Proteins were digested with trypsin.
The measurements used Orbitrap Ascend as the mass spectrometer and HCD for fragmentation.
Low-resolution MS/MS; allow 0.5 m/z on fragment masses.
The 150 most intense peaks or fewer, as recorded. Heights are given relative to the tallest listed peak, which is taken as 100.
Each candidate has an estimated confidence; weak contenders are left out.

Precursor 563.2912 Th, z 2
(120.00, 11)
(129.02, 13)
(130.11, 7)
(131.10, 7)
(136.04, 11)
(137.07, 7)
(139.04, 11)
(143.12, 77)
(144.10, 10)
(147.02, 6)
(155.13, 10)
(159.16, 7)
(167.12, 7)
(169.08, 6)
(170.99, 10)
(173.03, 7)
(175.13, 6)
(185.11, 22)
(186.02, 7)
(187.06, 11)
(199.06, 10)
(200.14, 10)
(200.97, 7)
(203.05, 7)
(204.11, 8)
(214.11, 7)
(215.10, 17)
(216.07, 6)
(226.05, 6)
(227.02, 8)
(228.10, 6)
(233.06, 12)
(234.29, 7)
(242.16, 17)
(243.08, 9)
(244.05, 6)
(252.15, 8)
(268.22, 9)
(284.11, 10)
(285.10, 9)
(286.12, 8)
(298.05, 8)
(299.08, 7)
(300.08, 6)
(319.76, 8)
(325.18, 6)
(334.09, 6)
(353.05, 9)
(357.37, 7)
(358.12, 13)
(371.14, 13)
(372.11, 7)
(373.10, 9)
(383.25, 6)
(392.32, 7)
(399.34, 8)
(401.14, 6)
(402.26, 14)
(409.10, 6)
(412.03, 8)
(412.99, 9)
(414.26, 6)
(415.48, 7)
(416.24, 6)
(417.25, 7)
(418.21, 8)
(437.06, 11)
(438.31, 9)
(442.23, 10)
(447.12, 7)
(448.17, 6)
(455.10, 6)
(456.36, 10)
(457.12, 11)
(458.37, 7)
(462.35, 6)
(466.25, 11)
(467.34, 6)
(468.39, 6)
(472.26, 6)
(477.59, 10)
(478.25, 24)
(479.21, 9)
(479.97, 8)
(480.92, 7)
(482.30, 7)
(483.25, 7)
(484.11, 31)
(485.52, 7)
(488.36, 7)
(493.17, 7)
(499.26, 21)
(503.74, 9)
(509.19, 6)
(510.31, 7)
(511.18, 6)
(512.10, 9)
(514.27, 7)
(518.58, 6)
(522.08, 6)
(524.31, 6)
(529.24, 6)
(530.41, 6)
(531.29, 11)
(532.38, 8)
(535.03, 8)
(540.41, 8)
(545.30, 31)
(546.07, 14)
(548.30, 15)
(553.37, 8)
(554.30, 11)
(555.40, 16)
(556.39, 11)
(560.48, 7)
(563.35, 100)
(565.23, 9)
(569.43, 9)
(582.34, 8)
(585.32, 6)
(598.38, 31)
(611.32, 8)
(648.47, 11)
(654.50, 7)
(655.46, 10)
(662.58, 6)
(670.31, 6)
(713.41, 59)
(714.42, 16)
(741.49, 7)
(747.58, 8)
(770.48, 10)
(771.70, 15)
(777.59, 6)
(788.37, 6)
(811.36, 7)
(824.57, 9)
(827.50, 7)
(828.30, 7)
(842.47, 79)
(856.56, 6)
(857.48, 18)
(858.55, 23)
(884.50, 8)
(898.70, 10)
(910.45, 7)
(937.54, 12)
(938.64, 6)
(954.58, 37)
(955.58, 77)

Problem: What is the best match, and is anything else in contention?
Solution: GLLEDVQEGR[Label:13C(6)15N(4)]
Confidence: 99%

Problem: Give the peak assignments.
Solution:
185.11 y1
242.16 y2
371.14 y3
499.26 y4
598.38 y5
713.41 y6
842.47 y7
955.58 y8
478.25 y8^2+
884.50 b8
167.12 y1-18
482.30 y4-17
510.31 b5-18
143.12 a2
554.30 precursor-18^2+
714.42 y6 M+1